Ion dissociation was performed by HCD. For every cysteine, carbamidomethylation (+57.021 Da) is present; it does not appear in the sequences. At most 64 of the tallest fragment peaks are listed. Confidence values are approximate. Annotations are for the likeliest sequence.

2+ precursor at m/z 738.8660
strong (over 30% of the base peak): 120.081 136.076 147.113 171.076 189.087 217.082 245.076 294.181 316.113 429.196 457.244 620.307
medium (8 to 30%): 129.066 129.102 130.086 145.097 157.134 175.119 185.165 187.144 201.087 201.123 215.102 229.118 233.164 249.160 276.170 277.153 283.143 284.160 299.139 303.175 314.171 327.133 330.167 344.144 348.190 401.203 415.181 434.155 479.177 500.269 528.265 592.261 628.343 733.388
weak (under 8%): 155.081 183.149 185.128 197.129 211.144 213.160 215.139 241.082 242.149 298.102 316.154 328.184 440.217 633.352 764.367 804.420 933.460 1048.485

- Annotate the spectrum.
  m/z 120.08: imm F
m/z 129.10: y1-18
m/z 130.09: y1-17
m/z 136.08: imm Y
m/z 147.11: y1
m/z 157.13: int(AI-28)
m/z 185.13: int(AI)
m/z 185.17: int(IV-28)
m/z 189.09: a2
m/z 201.09: int(EA)
m/z 201.12: int(DI-28)
m/z 213.16: int(IV)
m/z 215.10: int(VD)
m/z 217.08: b2
m/z 229.12: int(DI)
m/z 245.08: int(DE)
m/z 276.17: y2-18
m/z 277.15: y2-17
m/z 294.18: y2
m/z 298.10: int(DEA-18)
m/z 299.14: int(YY-28)
m/z 314.17: int(EAI)
m/z 316.11: int(DEA)
m/z 327.13: int(YY)
m/z 328.18: int(DIV)
m/z 330.17: b3
m/z 344.14: int(VDE)
m/z 348.19: int(AIY)
m/z 415.18: int(VDEA)
m/z 429.20: int(DEAI)
m/z 440.22: y3-17
m/z 457.24: y3
m/z 620.31: y4
m/z 733.39: y5
m/z 804.42: y6
m/z 933.46: y7
m/z 1048.49: y8

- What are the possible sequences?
  1. TDIVDEAIYYFK (99%)

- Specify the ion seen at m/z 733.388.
  m/z 733.388: y5, the last 5 residues (IYYFK), charge 1+.

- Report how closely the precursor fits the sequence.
  Expected m/z 738.8665; deviation -0.7 ppm.

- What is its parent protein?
  Actin-related protein 2/3 complex subunit 3 (ARPC3, O15145), residues 39 to 50.

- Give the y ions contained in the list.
  y1, y2, y3, y4, y5, y6, y7 and y8.